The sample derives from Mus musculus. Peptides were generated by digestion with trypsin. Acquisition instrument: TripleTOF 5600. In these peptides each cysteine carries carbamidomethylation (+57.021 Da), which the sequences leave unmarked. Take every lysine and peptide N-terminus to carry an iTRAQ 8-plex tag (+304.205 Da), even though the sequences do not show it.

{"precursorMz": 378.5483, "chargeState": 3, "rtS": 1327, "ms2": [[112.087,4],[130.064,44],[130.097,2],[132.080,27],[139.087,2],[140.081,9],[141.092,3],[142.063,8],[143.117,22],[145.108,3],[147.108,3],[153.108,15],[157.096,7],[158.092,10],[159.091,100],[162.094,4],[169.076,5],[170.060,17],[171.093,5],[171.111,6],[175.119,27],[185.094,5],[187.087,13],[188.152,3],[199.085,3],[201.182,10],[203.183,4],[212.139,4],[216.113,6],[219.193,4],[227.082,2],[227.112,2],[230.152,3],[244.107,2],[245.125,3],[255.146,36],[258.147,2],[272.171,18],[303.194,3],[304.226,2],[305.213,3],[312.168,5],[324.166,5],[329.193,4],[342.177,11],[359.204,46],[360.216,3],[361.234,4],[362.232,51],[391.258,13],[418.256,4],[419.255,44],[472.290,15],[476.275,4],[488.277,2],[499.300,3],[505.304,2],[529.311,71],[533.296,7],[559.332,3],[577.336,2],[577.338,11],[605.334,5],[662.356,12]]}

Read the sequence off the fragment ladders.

With a charge of 3+, the precursor at m/z 378.5483 amounts to 1132.623 Da as a neutral molecule.

y ions, from the C-terminus, starting at water plus a proton (19.018):
y1 175.119: +156.101 = R
y2 272.171: +97.052 = P
y3 359.204: +87.033 = S
y4 472.290: +113.086 = L/I
y5 529.311: +57.021 = G
The last y ion falls 604.32 short of MH+, which corresponds to a mass that would fit H + Y, or N + W, after taking off the terminal +304.21

b series, N-terminal residue first, counted from a proton (1.007):
b1 362.232: +361.225 = G with the terminal +304.21
b2 419.255: +57.023 = G
b3 605.334: +186.079 = W
b4 662.356: +57.022 = G

Matched peptide: GGWGISPR. Calculated mass: 1132.630 Da. These steps cannot tell L from I.

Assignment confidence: 99%
Peak annotations:
- 112.09: Imm-R-NH3
- 143.12: GI-CO internal
- 158.09: y1-NH3
- 159.09: Imm-W
- 171.11: GI internal
- 175.12: y1
- 216.11: GW-CO internal
- 244.11: GW internal
- 255.15: y2-NH3
- 258.15: GIS internal
- 272.17: y2
- 305.21: intact tag
- 342.18: y3-NH3
- 359.20: y3
- 362.23: b1
- 391.26: a2
- 419.26: b2
- 472.29: y4
- 529.31: y5
- 577.34: a3
- 605.33: b3
- 662.36: b4